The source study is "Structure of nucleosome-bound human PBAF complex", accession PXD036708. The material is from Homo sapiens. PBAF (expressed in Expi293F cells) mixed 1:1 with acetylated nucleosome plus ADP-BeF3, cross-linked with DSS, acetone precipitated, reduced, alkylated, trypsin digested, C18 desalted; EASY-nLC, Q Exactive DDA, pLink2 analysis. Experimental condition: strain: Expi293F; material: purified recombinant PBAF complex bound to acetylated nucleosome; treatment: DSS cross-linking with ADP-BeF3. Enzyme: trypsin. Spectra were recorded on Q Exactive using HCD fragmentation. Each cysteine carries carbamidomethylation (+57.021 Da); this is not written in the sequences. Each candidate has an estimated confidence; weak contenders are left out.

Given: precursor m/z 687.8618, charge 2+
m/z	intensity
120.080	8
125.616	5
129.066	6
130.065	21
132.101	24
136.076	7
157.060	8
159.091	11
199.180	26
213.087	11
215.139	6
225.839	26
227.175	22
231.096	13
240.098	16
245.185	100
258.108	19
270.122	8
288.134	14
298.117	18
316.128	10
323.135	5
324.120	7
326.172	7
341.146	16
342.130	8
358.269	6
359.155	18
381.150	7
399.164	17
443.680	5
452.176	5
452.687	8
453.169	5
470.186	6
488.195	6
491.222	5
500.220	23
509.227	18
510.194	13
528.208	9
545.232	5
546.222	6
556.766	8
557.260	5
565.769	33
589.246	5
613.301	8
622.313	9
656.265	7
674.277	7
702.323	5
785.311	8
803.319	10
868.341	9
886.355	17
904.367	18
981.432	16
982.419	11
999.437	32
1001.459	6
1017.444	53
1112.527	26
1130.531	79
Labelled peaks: 132.10 -> y1 +L | 245.19 -> y2 +L | 358.27 -> y3 +L | 316.13 -> b2 +EW | 546.22 -> b4 +TE | 674.28 -> b5 +Q | 803.32 -> b6 +E | 904.37 -> b7 +T | 1017.44 -> b8 +L | 1130.53 -> b9 +L | 227.18 -> y2-H2O | 298.12 -> b2-H2O | 399.16 -> b3-H2O | 528.21 -> b4-H2O | 656.27 -> b5-H2O | 785.31 -> b6-H2O | 886.36 -> b7-H2O | 999.44 -> b8-H2O | 1112.53 -> b9-H2O | 288.13 -> a2 | 213.09 -> internal-TE-H2O | 215.14 -> internal-TL | 231.10 -> internal-TE | 240.10 -> internal-EQ-H2O | 258.11 -> internal-EQ | 341.15 -> internal-TEQ-H2O | 359.16 -> internal-TEQ | 488.20 -> internal-TEQE | 545.23 -> internal-WTEQ | 159.09 -> imm(W)
Likeliest peptide: EWTEQETLLLL, probable, 90%
Formula: C63H99N13O21; Intensity explained: 63%; Residues whose order the peaks leave open: E1-W2, T3-E4